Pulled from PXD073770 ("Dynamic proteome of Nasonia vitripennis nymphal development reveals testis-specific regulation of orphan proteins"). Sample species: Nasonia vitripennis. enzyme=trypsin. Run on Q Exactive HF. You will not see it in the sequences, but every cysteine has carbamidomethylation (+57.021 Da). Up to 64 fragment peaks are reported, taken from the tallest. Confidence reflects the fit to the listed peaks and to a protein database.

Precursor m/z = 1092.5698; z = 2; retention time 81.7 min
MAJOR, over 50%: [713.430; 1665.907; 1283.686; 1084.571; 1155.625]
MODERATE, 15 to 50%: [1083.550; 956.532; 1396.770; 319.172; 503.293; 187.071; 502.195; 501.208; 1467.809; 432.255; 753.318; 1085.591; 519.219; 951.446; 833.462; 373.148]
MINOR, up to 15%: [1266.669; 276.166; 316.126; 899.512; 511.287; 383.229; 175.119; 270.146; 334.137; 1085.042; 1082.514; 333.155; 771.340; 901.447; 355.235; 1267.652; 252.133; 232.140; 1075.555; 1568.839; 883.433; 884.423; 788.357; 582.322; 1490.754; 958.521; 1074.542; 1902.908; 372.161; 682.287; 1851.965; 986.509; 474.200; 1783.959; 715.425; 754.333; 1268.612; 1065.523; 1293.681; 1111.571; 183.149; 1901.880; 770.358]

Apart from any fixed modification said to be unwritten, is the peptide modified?
No, nothing to report.

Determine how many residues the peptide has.
21 residues in total.

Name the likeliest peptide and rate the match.
QGFGEPTAIQAQGWPIALSGR (0.90)

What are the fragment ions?
175.119 [y1], 187.071 [internal-GE], 232.140 [y2], 252.133 [internal-PTA-H2O], 270.146 [internal-PTA], 316.126 [b3-NH3], 319.172 [y3], 333.155 [b3], 334.137 [internal-FGE], 373.148 [b4-NH3], 383.229 [internal-PTAI], 432.255 [y4], 501.208 [b5-H2O], 502.195 [b5-NH3], 503.293 [y5], 511.287 [internal-PTAIQ], 519.219 [b5], 582.322 [internal-PTAIQA], 713.430 [y7], 788.357 [b8], 833.462 [y16++], 883.433 [b9-H2O], 899.512 [y8], 901.447 [b9], 956.532 [y9], 1083.550 [p-H2O++], 1155.625 [y11], 1266.669 [y12-NH3], 1283.686 [y12], 1396.770 [y13], 1467.809 [y14], 1665.907 [y16], 1851.965 [y18]

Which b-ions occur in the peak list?
b3, b5, b8 and b9.

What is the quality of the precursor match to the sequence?
The expected m/z is 1092.5635, making the error +5.8 ppm.

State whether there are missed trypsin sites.
No.

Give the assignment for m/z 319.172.
m/z 319.172 is labelled y3, which refers to the last 3 residues (SGR), charge 1+.